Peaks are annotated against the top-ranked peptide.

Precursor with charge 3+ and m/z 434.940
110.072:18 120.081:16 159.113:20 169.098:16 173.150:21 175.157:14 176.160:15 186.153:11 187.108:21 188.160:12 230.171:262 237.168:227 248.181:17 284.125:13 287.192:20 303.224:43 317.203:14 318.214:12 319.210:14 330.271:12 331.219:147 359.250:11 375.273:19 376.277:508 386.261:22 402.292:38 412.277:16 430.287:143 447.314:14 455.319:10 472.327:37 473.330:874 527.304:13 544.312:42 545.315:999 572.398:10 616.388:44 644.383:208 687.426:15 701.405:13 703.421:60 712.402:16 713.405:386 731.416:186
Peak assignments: 376.277 = y(1) +K[TMT6plex], 473.330 = y(2) +P, 237.168 = y(2)++, 572.398 = y(3) +V, 331.219 = b(1) +[TMT6plex]-T, 430.287 = b(2) +V, 545.315 = b(3) +N[Deamidated], 644.383 = b(4) +V, 731.416 = b(5) +S, 359.250 = y(1)-NH3, 455.319 = y(2)-H2O, 412.277 = b(2)-H2O, 527.304 = b(3)-H2O, 713.405 = b(5)-H2O, 303.224 = a(1), 402.292 = a(2), 616.388 = a(4), 703.421 = a(5), 159.113 = internal VS-CO, 169.098 = internal VS-H2O, 187.108 = internal VS, 230.171 = cleaved tag
Suggested sequence: [TMT6plex]-TVN[Deamidated]VSVPK[TMT6plex] 99%
PTMs: a TMT 6/10/11-plex tag on the N-terminus, deamidation on N3 and a TMT 6/10/11-plex tag on K8
Calculated mass: 1301.7960 Da
Protein: Lipid scramblase CLPTM1L (Clptm1l, Q8BXA5)
Taxon: Mus musculus
Stretches of unproven order: none

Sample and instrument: organism=Mus musculus. The sample: strain: C57BL/6J; material: pancreatic islets.